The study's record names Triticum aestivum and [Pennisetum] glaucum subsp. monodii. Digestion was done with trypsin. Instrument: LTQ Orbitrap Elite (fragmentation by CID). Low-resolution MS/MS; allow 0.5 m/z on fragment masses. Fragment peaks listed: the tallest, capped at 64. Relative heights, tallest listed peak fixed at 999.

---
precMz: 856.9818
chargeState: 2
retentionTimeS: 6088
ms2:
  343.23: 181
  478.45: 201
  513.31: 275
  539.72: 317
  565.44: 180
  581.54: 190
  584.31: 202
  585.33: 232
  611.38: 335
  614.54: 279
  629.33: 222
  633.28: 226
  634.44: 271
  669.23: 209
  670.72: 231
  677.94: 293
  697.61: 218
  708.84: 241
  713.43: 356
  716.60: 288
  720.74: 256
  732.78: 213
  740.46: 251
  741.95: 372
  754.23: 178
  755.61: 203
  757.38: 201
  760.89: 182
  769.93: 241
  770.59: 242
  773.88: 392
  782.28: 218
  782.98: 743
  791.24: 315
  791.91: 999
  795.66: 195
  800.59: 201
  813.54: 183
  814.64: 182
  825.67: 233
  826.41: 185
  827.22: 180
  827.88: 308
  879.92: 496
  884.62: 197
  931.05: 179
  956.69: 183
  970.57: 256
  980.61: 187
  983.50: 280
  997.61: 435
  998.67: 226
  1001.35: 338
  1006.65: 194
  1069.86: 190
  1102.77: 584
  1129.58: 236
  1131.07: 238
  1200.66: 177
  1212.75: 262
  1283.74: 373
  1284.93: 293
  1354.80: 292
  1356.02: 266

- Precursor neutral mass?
  1711.949 Da. Working: subtract the proton mass 1.00728 from the m/z, then multiply by 2.

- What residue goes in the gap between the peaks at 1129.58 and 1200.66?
  The gap comes to 71.08. The residue that fits is alanine (A), residue mass 71.04.

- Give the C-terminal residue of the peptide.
  Leucine or isoleucine, L/I.

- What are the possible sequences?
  {"TQIAVAEK[Carbamyl]LNTAAQVL": "good"}

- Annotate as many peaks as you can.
  343.23 (b3+), 513.31 (b5+), 565.44 (y10++), 584.31 (b6+), 585.33 (y6-NH3+), 713.43 (b7+), 741.95 (b14++), 884.62 (b8+), 980.61 (b9-NH3+), 997.61 (b9+), 998.67 (b9+ isotope), 1129.58 (y10+), 1200.66 (y11+), 1212.75 (b11+), 1283.74 (b12+), 1284.93 (b12+ isotope), 1354.80 (b13+)

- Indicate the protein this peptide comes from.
  Eukaryotic translation initiation factor 3 subunit F (LOC123132023, A0A3B6NM42, Triticum aestivum), residues 277 to 292; the same sequence is also encoded elsewhere (other genes: 3).

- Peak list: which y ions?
  y10 and y11.

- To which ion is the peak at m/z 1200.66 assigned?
  m/z 1200.66 is identified as y11+, representing the last 11 residues (AEKLNTAAQVL), charge 1+.

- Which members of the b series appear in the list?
  b3, b5, b6, b7, b8, b9, b11, b12, b13 and b14.